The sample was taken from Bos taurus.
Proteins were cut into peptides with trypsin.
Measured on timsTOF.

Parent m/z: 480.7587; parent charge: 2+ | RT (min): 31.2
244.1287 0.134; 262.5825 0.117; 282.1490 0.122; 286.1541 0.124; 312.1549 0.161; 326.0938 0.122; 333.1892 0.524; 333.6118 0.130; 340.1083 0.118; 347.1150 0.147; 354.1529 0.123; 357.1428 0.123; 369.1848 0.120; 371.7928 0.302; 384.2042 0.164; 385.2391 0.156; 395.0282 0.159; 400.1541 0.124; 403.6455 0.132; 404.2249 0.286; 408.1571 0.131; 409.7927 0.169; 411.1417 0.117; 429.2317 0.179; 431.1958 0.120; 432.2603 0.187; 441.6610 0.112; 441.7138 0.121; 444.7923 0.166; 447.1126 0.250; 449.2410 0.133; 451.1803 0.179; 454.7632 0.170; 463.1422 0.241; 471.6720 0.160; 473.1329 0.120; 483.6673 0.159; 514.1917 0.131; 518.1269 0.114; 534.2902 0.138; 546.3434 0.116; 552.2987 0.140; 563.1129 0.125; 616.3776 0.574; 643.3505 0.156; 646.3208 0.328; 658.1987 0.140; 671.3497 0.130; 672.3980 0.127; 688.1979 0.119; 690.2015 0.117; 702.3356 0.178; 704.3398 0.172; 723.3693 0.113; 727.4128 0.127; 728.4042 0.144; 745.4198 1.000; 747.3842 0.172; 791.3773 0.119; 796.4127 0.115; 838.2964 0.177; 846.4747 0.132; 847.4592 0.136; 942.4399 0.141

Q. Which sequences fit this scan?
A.
1) NTEAIVWK [0.99]

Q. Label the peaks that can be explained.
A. 333.1892 y2, 432.2603 y3, 616.3776 y5, 745.4198 y6, 846.4747 y7, 727.4128 y6-H2O, 728.4042 y6-NH3

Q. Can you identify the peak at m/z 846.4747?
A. The ion observed at m/z 846.4747 is y7. It represents the last 7 residues (TEAIVWK), charge 1+.

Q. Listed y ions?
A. y2, y3, y5, y6 and y7.